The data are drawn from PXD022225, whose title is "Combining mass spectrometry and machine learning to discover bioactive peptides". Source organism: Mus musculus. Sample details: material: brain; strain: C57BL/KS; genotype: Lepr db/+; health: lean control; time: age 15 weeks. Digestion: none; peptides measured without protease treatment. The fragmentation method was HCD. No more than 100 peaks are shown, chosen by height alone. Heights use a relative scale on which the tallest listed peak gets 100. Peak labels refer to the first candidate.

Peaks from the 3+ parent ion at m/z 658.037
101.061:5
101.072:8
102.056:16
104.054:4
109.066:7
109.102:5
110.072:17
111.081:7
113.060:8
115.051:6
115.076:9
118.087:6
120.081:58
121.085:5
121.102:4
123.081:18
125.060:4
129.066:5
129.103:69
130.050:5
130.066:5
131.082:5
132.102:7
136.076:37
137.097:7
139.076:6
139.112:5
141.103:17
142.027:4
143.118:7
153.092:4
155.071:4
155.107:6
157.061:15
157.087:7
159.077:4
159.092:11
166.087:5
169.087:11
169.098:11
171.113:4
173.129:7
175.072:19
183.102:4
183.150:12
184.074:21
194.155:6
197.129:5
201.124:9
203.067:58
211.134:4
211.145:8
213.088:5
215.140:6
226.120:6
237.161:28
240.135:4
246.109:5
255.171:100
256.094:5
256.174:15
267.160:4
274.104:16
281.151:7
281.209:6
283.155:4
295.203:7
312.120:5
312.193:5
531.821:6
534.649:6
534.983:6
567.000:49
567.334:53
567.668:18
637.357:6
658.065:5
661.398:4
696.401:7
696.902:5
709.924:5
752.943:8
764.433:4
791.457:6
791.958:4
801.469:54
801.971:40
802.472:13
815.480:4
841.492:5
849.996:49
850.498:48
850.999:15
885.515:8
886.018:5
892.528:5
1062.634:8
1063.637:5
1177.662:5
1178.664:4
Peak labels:
y1 +V	118.087
y2 +Y	281.151
y6	764.433
y7 +K	892.528
y9 +GI	1062.634
y9++	531.821
y10 +D	1177.662
y12++ +TL	696.401
y13++ +L	752.943
y14++ +P	801.469
y15++ +P	849.996
y15+++	567.000
y16++ +A	885.515
b2 +SD	203.067
b3 +A	274.104
y11-NH3++	637.357
b3-H2O	256.094
a2	175.072
a3	246.109
internal-PLT	312.193
immonium Y	136.076
y15+++ 13C	567.334
y15+++ 13C2	567.668
y12++ 13C	696.902
y14++ 13C	801.971
y14++ 13C2	802.472
y15++ 13C	850.498
y15++ 13C2	850.999
y16++ 13C	886.018
y9 13C	1063.637
y10 13C	1178.664
Interpretation: SDAPPLTLDGIKDRVLYV
Match confidence: almost certain
Modified residues: none | Explained intensity: 44% | Bond coverage: 11 of 17 | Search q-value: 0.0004 | Protein: Acyl carrier protein, mitochondrial (Ndufab1, Q9CR21) | Position in protein: 69-86 | Organism: Mus musculus | Neutral mass: 1971.089 Da | Stretches of unproven order: S1-D2, T7-L8, G10-I11, D13-L16